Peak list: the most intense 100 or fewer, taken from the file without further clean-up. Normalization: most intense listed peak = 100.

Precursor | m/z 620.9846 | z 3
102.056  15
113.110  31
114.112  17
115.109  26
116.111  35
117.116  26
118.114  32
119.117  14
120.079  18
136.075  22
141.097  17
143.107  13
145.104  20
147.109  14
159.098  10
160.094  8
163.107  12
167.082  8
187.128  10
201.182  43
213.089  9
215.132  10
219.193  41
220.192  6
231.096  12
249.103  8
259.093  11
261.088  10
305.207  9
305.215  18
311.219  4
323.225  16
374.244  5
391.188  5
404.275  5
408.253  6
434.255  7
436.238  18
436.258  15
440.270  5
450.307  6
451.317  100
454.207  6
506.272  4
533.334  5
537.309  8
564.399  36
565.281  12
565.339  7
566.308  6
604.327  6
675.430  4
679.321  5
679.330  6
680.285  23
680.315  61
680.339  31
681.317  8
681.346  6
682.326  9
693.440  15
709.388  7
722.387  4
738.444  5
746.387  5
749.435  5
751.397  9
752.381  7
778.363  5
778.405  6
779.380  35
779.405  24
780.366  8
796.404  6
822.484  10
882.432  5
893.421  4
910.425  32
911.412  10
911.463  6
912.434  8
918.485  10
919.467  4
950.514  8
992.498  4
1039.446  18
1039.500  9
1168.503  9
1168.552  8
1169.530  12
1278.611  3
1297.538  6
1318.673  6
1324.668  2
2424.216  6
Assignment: [iTRAQ8plex]-MEDVMEEEIK[iTRAQ8plex]
Confidence: high, 99%
Modified residues: an iTRAQ 8-plex tag on the N-terminus and an iTRAQ 8-plex tag on K10; Formula: C65[13C]14H133N17[15N]2O27S2; Precursor mass error: -8.1 ppm; Explained intensity: 45%; Cleavages seen: 9 of 9; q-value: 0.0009; Observed mass: 1859.932 Da; Order not shown by the fragments: none
Explained peaks: imm E (102.056); tag reporter (113.110); tag reporter (114.112); tag reporter (115.109); tag reporter (116.111); tag reporter (117.116); tag reporter (118.114); tag reporter (119.117); a1+ (408.253); b1+ (436.258); y1+ (451.317); a2+ (537.309); y2+ (564.399); b2+ (565.281); y3-H2O+ (675.430); b3+ (680.315); b3+ M+1 (681.317); y3+ (693.440); b4+ (779.380); y4+ (822.484); a5+ (882.432); b5+ (910.425); b6+ (1039.446); b7+ (1168.503); b8+ (1297.538)

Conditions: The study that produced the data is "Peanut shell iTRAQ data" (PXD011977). Source species: Arachis hypogaea. Sample conditions: run type: fraction series; material: shell; extract: high-pH reversed-phase peptide fraction; itraq channels: mixed treatment conditions. The proteins were cleaved with trypsin. The measurements were made on TripleTOF 5600.